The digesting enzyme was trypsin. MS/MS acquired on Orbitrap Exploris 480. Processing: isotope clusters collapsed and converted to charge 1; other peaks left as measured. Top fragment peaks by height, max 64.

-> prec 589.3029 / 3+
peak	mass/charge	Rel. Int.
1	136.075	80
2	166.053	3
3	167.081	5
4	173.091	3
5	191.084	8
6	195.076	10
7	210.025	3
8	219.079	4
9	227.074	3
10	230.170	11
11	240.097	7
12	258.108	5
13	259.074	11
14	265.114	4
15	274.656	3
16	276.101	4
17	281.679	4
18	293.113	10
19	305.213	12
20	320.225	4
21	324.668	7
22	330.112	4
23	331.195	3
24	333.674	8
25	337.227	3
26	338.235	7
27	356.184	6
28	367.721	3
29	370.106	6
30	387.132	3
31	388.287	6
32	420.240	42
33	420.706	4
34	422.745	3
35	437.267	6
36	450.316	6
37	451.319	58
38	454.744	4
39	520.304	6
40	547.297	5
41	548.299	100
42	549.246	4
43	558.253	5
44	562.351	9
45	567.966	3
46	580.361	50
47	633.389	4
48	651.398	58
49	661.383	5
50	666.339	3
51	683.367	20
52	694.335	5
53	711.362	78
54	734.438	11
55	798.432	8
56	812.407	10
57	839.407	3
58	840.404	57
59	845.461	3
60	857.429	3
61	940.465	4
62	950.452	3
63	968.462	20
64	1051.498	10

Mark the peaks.
136.075 Imm-Y; 191.084 internal M[Oxidation]A-CO; 219.079 internal M[Oxidation]A; 240.097 internal EQ-H2O; 258.108 internal EQ; 276.101 internal QM[Oxidation]; 281.679 y2-H2O^2+; 293.113 internal YE; 305.213 cleaved tag; 420.240 b1; 451.319 y1; 454.744 y5-H2O^2+; 520.304 a2; 548.299 b2; 562.351 y2-H2O; 567.966 prec-CH4SO^3+; 580.361 y2; 633.389 y3-H2O; 651.398 y3; 683.367 a3; 694.335 b3-NH3; 711.362 b3; 734.438 y4-CH4SO; 798.432 y4; 812.407 a4; 840.404 b4; 940.465 a5; 950.452 b5-H2O; 968.462 b5; 1051.498 b6-CH4SO

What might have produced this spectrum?
[TMTpro]-DQYEQM[Oxidation]AEK[TMTpro]
How sure: very high
Competing matches: none found

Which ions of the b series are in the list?
b1, b2, b3, b4 and b5.

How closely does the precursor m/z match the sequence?
Expected m/z 589.3023; deviation +1.1 ppm.